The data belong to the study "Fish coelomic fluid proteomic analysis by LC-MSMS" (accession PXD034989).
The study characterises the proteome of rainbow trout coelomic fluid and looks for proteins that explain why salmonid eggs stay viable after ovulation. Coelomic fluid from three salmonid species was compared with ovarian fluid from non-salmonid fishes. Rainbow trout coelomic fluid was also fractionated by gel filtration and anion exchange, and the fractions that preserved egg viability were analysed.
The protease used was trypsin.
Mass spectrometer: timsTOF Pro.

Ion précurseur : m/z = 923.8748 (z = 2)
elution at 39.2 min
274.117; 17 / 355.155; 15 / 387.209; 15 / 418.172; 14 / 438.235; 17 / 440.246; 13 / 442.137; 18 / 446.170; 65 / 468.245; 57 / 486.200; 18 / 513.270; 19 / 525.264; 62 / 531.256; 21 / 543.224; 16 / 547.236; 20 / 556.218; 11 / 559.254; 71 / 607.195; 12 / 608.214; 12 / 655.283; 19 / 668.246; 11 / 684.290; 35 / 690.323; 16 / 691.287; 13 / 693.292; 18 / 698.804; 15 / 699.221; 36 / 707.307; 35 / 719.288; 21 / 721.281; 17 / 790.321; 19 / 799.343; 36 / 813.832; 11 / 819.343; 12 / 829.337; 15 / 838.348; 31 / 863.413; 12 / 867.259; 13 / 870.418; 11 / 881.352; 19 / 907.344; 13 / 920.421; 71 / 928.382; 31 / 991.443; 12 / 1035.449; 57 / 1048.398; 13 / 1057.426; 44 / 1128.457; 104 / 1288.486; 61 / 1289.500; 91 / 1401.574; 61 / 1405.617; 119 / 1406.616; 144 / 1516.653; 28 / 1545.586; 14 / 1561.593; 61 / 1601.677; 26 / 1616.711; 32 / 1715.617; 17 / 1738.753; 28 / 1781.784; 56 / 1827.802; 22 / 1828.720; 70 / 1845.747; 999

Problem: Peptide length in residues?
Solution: Its length is 15 residues.

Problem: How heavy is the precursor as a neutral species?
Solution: 1845.735 Da, obtained as 2 × (m/z − 1.00728).

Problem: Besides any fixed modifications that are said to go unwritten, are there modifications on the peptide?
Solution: Yes (carbamidomethylation on C4, carbamidomethylation on C6 and carbamidomethylation on C11).

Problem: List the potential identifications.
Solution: GDLC(cam)LC(cam)AEENC(cam)SYQK
Confidence in the match: 0.99

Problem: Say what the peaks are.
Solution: int(LC(cam)L) (387.209), a_4 (418.172), y_3 (438.235), b_4 (446.170), y_4 (525.264), a_5 (531.256), int(LC(cam)LC(cam)) (547.236), y_9-NH3^2 (556.218), b_5 (559.254), a_6 (691.287), b_6 (719.288), b_7 (790.321), y_6 (799.343), y_13-NH3^2 (829.337), y_7 (928.382), b_9 (1048.398), y_8 (1057.426), y_9 (1128.457), y_10 (1288.486), y_10 isotope (1289.500), y_11 (1401.574), y_12 (1561.593)